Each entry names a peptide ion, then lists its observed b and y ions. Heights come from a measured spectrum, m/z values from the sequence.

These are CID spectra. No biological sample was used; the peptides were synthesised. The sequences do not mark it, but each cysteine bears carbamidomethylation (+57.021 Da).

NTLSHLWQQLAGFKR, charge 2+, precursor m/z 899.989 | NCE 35
```text
303.2139 2 <y2>
329.1819 3 <b3>
416.2140 1 <b4>
450.2823 4 <y3>
507.3038 20 <y4>
553.2729 11 <b5>
554.7803 2 <b9^2>
578.3409 16 <y5>
623.8564 6 <y10^2>
666.3569 28 <b6>
675.3517 1 <b12^2>
691.4250 16 <y6>
692.3859 20 <y11^2>
735.9019 37 <y12^2>
748.8859 3 <b13^2>
792.4439 22 <y13^2>
812.9333 2 <b14^2>
819.4835 26 <y7>
842.9677 15 <y14^2>
852.4363 16 <b7>
947.5421 40 <y8>
980.4948 11 <b8>
1108.5535 9 <b9>
1133.6215 100 <y9>
1221.6375 11 <b10>
1246.7054 43 <y10>
1292.6746 16 <b11>
1349.6960 4 <b12>
1383.7644 17 <y11>
1470.7964 18 <y12>
1496.7645 7 <b13>
1583.8805 1 <y13>
1624.8595 12 <b14>
```

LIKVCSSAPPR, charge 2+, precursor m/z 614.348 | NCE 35
```text
175.1190 1 <y1>
227.1754 2 <b2>
272.1717 2 <y2>
351.2044 3 <b6^2>
355.2704 5 <b3>
369.2245 31 <y3>
387.6818 1 <y7^2>
437.2160 2 <y8^2>
440.2616 6 <y4>
454.3388 21 <b4>
501.2635 100 <y9^2>
527.2936 6 <y5>
557.8055 9 <y10^2>
701.4014 2 <b6>
774.3563 54 <y7>
788.4335 3 <b7>
859.4706 20 <b8>
873.4247 41 <y8>
956.5234 1 <b9>
1001.5197 14 <y9>
1053.5762 2 <b10>
```

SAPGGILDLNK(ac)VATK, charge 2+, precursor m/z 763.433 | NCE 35
```text
319.1976 2 <y3>
418.2660 2 <y4>
483.2562 2 <b6>
596.3402 2 <b7>
684.3983 100 <y13^2>
702.4145 3 <y6>
815.4985 3 <y7>
824.4512 1 <b9>
930.5255 6 <y8>
1043.6095 9 <y9>
1108.5997 1 <b11>
1156.6936 1 <y10>
1207.6681 3 <b12>
1213.7151 1 <y11>
1278.7052 1 <b13>
```

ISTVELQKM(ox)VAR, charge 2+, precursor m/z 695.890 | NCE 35
```text
345.2245 22 <y3>
492.2599 56 <y4>
495.7737 22 <y8^2>
530.2820 22 <b5>
545.3079 33 <y9^2>
595.8317 100 <y10^2>
620.3549 67 <y5>
639.3477 67 <y11^2>
643.3661 11 <b6>
748.4134 56 <y6>
771.4247 11 <b7>
861.4975 78 <y7>
899.5197 11 <b8>
990.5401 89 <y8>
1089.6085 22 <y9>
1216.6606 22 <b11>
```

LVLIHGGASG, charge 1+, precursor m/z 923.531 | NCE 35
```text
326.2438 4 <b3>
348.1514 1 <y5>
439.3279 4 <b4>
485.2103 57 <y6>
576.3868 51 <b5>
598.2944 16 <y7>
633.4083 28 <b6>
690.4297 30 <b7>
711.3784 31 <y8>
761.4669 100 <b8>
810.4468 4 <y9>
848.4988 57 <b9>
```

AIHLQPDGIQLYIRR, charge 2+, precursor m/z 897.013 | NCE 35
```text
322.1874 20 <b3>
435.2714 16 <b4>
509.8115 3 <y8^2>
563.3300 43 <b5>
607.3674 2 <y4>
660.3828 2 <b6>
679.8806 2 <y11^2>
720.4515 2 <y5>
736.4226 5 <y12^2>
775.4097 61 <b7>
804.9521 7 <y13^2>
809.9568 2 <b14^2>
832.4312 5 <b8>
848.5101 3 <y6>
861.4941 3 <y14^2>
945.5153 2 <b9>
1018.6156 100 <y8>
1073.5739 2 <b10>
1186.6578 3 <b11>
1230.6953 9 <y10>
1349.7212 1 <b12>
1462.8053 2 <b13>
1618.9064 9 <b14>
```